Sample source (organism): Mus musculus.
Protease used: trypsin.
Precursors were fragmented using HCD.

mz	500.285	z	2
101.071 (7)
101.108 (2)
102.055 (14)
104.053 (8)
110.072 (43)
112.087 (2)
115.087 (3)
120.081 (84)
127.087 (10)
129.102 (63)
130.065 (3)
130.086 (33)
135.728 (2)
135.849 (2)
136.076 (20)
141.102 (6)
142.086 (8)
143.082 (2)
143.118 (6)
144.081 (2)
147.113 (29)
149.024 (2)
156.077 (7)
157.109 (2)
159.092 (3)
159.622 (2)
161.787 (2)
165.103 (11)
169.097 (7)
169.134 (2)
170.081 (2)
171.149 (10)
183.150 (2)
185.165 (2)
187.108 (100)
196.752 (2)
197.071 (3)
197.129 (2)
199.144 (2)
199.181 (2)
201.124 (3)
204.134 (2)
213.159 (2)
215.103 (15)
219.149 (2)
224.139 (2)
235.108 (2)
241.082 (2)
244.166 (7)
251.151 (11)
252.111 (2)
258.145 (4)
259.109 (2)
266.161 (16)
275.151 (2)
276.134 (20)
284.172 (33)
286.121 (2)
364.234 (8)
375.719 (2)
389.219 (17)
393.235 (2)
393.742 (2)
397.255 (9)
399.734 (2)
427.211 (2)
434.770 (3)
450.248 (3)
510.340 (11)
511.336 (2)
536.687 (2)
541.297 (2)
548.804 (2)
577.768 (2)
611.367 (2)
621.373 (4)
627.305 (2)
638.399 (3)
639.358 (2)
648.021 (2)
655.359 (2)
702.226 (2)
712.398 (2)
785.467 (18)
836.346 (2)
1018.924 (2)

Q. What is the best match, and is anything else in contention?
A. DVFQLIHK - secure

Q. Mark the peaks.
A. 147.113 (y1), 284.172 (y2), 397.255 (y3), 510.340 (y4), 638.399 (y5), 785.467 (y6), 393.235 (y6²⁺), 215.103 (b2), 129.102 (y1-H2O), 130.086 (y1-NH3), 266.161 (y2-H2O), 621.373 (y5-NH3), 187.108 (a2), 251.151 (internal-IH), 276.134 (internal-FQ), 364.234 (internal-LIH), 389.219 (internal-FQL), 101.071 (Imm-Q), 101.108 (Imm-K), 110.072 (Imm-H), 120.081 (Imm-F)